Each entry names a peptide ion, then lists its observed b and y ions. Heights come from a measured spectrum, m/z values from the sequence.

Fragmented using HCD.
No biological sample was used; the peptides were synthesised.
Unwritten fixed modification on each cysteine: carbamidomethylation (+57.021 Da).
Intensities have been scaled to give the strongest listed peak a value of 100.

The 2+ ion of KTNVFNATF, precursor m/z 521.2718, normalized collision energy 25
166.086, int 100 (y1)
230.150, int 3 (b2)
267.134, int 50 (y2)
338.171, int 2 (y3)
344.193, int 3 (b3)
352.690, int 13 (b6^2)
388.208, int 20 (b7^2)
438.732, int 20 (b8^2)
443.261, int 22 (b4)
590.330, int 13 (b5)
599.282, int 3 (y5)
704.373, int 24 (b6)
775.410, int 83 (b7)
876.457, int 74 (b8)

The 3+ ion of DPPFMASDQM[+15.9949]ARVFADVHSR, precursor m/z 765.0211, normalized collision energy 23
175.119, int 2 (y1)
213.087, int 26 (b2)
310.140, int 10 (b3)
457.208, int 10 (b4)
498.278, int 6 (y4)
588.249, int 12 (b5)
659.286, int 12 (b6)
684.342, int 2 (y6)
716.859, int 10 (y12^2)
774.373, int 6 (y13^2)
817.889, int 29 (y14^2)
853.407, int 44 (y15^2)
918.928, int 31 (y16^2)
992.462, int 18 (y17^2)
1040.988, int 100 (y18^2)

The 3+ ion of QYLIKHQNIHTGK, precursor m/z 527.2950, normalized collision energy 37
147.113, int 55 (y1)
204.134, int 71 (y2)
292.129, int 11 (b2)
305.182, int 93 (y3)
392.229, int 5 (b6^2)
405.213, int 12 (b3)
442.241, int 54 (y4)
467.746, int 100 (y8^2)
531.794, int 41 (y9^2)
555.325, int 16 (y5)
588.336, int 34 (y10^2)
644.878, int 27 (y11^2)
669.368, int 42 (y6)
717.386, int 5 (b12^2)
797.426, int 36 (y7)
934.485, int 50 (y8)
1062.580, int 11 (y9)

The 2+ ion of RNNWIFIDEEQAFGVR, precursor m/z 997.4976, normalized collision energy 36
175.119, int 41 (y1)
271.151, int 8 (b2)
385.194, int 6 (b3)
571.274, int 11 (b4)
677.373, int 31 (y6)
684.358, int 29 (b5)
806.416, int 26 (y7)
831.426, int 21 (b6)
935.458, int 100 (y8)
944.510, int 25 (b7)
1050.485, int 24 (y9)
1059.537, int 80 (b8)
1163.569, int 24 (y10)
1310.638, int 31 (y11)
1317.622, int 11 (b10)
1423.722, int 11 (y12)

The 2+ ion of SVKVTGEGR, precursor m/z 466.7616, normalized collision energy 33
175.119, int 67 (y1)
187.108, int 8 (b2)
232.140, int 14 (y2)
315.203, int 4 (b3)
373.711, int 46 (y7^2)
414.271, int 17 (b4)
418.204, int 14 (y4)
423.246, int 5 (y8^2)
519.252, int 95 (y5)
618.321, int 100 (y6)
746.416, int 47 (y7)

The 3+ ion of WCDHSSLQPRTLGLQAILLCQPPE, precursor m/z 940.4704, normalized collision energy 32
245.113, int 41 (y2)
342.166, int 100 (y3)
462.144, int 1 (b3)
826.404, int 5 (b14^2)
886.351, int 2 (b7)
890.433, int 12 (b15^2)
925.952, int 35 (b16^2)
982.494, int 34 (b17^2)
1014.410, int 5 (b8)
1039.036, int 25 (b18^2)
1095.578, int 12 (b19^2)
1175.593, int 3 (b20^2)
1239.623, int 10 (b21^2)

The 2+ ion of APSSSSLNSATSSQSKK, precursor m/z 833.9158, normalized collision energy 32
147.113, int 11 (y1)
169.097, int 29 (b2)
256.129, int 17 (b3)
275.208, int 8 (y2)
343.161, int 11 (b4)
362.240, int 17 (y3)
430.193, int 10 (b5)
490.298, int 6 (y4)
517.225, int 6 (b6)
577.330, int 15 (y5)
619.323, int 8 (y12^2)
630.309, int 13 (b7)
662.839, int 7 (y13^2)
664.362, int 29 (y6)
706.355, int 29 (y14^2)
744.352, int 10 (b8)
749.871, int 26 (y15^2)
765.410, int 30 (y7)
798.397, int 100 (y16^2)
831.384, int 5 (b9)
836.447, int 24 (y8)
902.421, int 4 (b10)
923.479, int 46 (y9)
1003.469, int 6 (b11)
1037.522, int 78 (y10)
1150.606, int 35 (y11)
1177.533, int 4 (b13)
1237.638, int 45 (y12)
1324.670, int 28 (y13)
1411.702, int 22 (y14)
1498.734, int 42 (y15)
1520.719, int 3 (b16)

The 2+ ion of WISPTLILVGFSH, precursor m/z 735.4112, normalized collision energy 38
156.077, int 100 (y1)
243.109, int 43 (y2)
300.171, int 12 (b2)
330.179, int 2 (y6^2)
387.203, int 6 (b3)
390.177, int 7 (y3)
447.199, int 26 (y4)
546.267, int 18 (y5)
659.351, int 15 (y6)
772.435, int 6 (y7)
885.519, int 3 (y8)
986.567, int 2 (y9)
1083.620, int 2 (y10)
1170.652, int 2 (y11)

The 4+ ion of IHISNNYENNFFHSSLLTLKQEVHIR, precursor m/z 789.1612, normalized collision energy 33
175.119, int 21 (y1)
251.150, int 100 (b2)
288.203, int 6 (y2)
364.234, int 30 (b3)
391.219, int 3 (y6^2)
425.262, int 11 (y3)
455.267, int 8 (y7^2)
511.809, int 4 (y8^2)
524.330, int 16 (y4)
554.321, int 4 (y14^3)
565.309, int 4 (b5)
653.373, int 21 (y5)
679.352, int 11 (b6)
718.933, int 4 (y12^2)
762.449, int 14 (y13^2)
781.432, int 54 (y6)
830.978, int 19 (y14^2)
842.416, int 8 (b7)
904.513, int 14 (y15^2)
909.526, int 23 (y7)
930.803, int 6 (y23^3)
978.047, int 6 (y16^2)
1022.611, int 7 (y8)
1092.090, int 10 (y18^2)
1123.658, int 14 (y9)
1156.611, int 8 (y19^2)
1199.544, int 4 (b10)
1236.742, int 6 (y10)

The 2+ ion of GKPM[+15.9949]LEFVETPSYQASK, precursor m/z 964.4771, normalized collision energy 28
147.113, int 2 (y1)
186.124, int 3 (b2)
234.145, int 8 (y2)
305.182, int 8 (y3)
430.212, int 2 (b4)
433.241, int 5 (y4)
543.296, int 5 (b5)
596.304, int 2 (y5)
672.339, int 6 (b6)
683.336, int 2 (y6)
780.389, int 25 (y7)
812.390, int 1 (b14^2)
819.407, int 5 (b7)
847.908, int 2 (b15^2)
871.919, int 100 (y15^2)
881.436, int 15 (y8)
891.424, int 1 (b16^2)
918.475, int 7 (b8)
935.966, int 2 (y16^2)
1010.479, int 21 (y9)
1047.518, int 6 (b9)
1109.547, int 13 (y10)
1148.566, int 8 (b10)
1256.616, int 16 (y11)
1332.650, int 1 (b12)
1385.658, int 8 (y12)
1495.714, int 2 (b13)
1498.742, int 5 (y13)
1694.809, int 1 (b15)

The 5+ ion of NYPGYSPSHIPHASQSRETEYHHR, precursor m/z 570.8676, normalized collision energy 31
175.119, int 11 (y1)
278.114, int 10 (b2)
306.654, int 4 (y4^2)
312.178, int 4 (y2)
546.255, int 4 (b15^3)
546.589, int 15 (y13^3)
578.940, int 50 (y14^3)
616.635, int 5 (y15^3)
662.321, int 4 (y16^3)
691.332, int 3 (y17^3)
715.332, int 15 (y11^2)
723.683, int 25 (y18^3)
750.851, int 21 (y12^2)
752.693, int 15 (y19^3)
807.048, int 6 (y20^3)
819.380, int 5 (y13^2)
826.055, int 24 (y21^3)
867.906, int 100 (y14^2)
924.448, int 8 (y15^2)

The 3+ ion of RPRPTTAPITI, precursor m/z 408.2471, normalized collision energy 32
132.102, int 75 (y1)
233.150, int 27 (y2)
254.161, int 2 (b2)
304.685, int 1 (b5^2)
355.209, int 11 (b6^2)
390.727, int 94 (b7^2)
410.262, int 2 (b3)
439.254, int 100 (b8^2)
495.796, int 55 (b9^2)
546.320, int 12 (b10^2)
709.410, int 1 (b6)
716.419, int 1 (y7)
780.448, int 10 (b7)
877.500, int 1 (b8)
990.584, int 1 (b9)

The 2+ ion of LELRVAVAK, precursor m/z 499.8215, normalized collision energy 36
147.113, int 80 (y1)
218.150, int 56 (y2)
243.134, int 20 (b2)
256.663, int 2 (b4^2)
317.218, int 9 (y3)
341.716, int 12 (b6^2)
378.758, int 30 (y7^2)
388.255, int 3 (y4)
443.279, int 2 (y8^2)
487.324, int 3 (y5)
512.319, int 22 (b4)
611.388, int 17 (b5)
643.425, int 6 (y6)
682.425, int 92 (b6)
756.509, int 25 (y7)
781.493, int 100 (b7)
852.530, int 61 (b8)
885.552, int 23 (y8)